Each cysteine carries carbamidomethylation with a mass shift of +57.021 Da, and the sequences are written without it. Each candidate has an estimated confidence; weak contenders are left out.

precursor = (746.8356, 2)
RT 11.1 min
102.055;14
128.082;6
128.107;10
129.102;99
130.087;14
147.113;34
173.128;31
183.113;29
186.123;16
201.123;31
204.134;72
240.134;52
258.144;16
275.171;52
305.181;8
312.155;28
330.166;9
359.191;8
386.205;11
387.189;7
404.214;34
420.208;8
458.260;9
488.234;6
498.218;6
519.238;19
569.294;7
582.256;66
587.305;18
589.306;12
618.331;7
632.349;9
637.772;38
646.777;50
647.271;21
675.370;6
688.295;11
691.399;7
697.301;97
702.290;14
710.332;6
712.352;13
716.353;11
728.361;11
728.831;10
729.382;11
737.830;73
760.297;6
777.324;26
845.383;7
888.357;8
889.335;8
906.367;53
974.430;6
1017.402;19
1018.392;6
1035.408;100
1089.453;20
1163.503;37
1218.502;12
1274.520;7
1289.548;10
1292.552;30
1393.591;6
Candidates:
1. VTEKEEEEDEAGK, probability 0.99
Chemical formula: C60H97N15O29
Error: -0.7 ppm
Bonds covered: 12 of 12
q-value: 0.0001
Protein match: Ubiquitin carboxyl-terminal hydrolase (AXG93_2381s1230, A0A176VP45)
Position in protein: 386-398
Precursor neutral mass: 1491.657 Da
Explained peaks:
  147.113 y1
  204.134 y2
  275.171 y3
  404.214 y4
  519.238 y5
  777.324 y7
  906.367 y8
  1035.408 y9
  1163.503 y10
  582.256 y10++
  1292.552 y11
  646.777 y11++
  1393.591 y12
  697.301 y12++
  201.123 b2
  330.166 b3
  458.260 b4
  587.305 b5
  845.383 b7
  974.430 b8
  1089.453 b9
  1218.502 b10
  129.102 y1-H2O
  130.087 y1-NH3
  186.123 y2-H2O
  258.144 y3-NH3
  386.205 y4-H2O
  387.189 y4-NH3
  760.297 y7-NH3
  888.357 y8-H2O
  889.335 y8-NH3
  1017.402 y9-H2O
  1018.392 y9-NH3
  637.772 y11-H2O++
  688.295 y12-H2O++
  183.113 b2-H2O
  312.155 b3-H2O
  569.294 b5-H2O
  173.128 a2
  737.830 precursor-H2O++
  359.191 int TEK
  488.234 int TEKE
  102.055 imm E

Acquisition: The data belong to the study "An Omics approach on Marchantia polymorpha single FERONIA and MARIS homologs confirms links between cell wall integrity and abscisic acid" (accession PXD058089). Species of origin: Marchantia polymorpha. Experimental condition: run type: fraction series; material: thallus with rhizoids; pooled conditions: Tak-1, Tak-2, Mpfer-1, Mpmri-1; extract: strong cation exchange fractionation; fraction: SCX fraction 5. The proteins were cleaved with trypsin. The spectra come from Q Exactive Plus, and fragmentation was by HCD.